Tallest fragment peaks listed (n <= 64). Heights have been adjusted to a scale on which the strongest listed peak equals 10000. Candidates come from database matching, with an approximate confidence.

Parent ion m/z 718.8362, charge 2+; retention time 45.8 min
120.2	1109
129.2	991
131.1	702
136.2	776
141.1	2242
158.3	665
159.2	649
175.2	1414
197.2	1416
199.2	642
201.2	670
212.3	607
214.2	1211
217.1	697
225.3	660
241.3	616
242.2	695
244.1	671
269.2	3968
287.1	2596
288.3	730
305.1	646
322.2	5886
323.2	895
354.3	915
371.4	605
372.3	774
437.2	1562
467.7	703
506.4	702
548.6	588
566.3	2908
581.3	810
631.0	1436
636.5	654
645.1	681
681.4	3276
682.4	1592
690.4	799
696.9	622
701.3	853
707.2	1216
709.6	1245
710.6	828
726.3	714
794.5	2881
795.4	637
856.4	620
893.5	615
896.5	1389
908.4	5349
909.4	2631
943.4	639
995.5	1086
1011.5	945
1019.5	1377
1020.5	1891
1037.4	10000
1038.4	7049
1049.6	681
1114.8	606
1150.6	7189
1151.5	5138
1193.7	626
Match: GTQIENIDEDFR [0.99]
Chemical formula: C60H93N17O24
Precursor mass error: -0.1 ppm
Intensity explained: 73%
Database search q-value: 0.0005
Taxon: Homo sapiens
Precursor neutral mass: 1435.658 Da
Termini: one end was not made by the enzyme
Order not fixed by the main ion series: T2-Q3
Ion assignments: 175.2 [y1]; 322.2 [y2]; 437.2 [y3]; 566.3 [y4]; 681.4 [y5]; 794.5 [y6]; 908.4 [y7]; 1037.4 [y8]; 1150.6 [y9]; 690.4 [y11++]; 287.1 [b3]; 158.3 [y1-NH3]; 305.1 [y2-NH3]; 1019.5 [y8-H2O]; 1020.5 [y8-NH3]; 631.0 [y10-H2O++]; 141.1 [b2-H2O]; 269.2 [b3-H2O]; 131.1 [a2]; 372.3 [a4]; 709.6 [prec-H2O++]; 120.2 [Imm-F]; 682.4 [y5 M+1]; 795.4 [y6 M+1]; 909.4 [y7 M+1]; 1038.4 [y8 M+1]; 1151.5 [y9 M+1]

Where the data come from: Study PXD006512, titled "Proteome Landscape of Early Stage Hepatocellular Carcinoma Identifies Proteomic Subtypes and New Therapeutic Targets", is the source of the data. In terms of species, the sample is from Homo sapiens. The enzyme used for digestion was trypsin. Instrument: Orbitrap Fusion (fragmentation by HCD). Fragment m/z values are accurate only to about 0.5.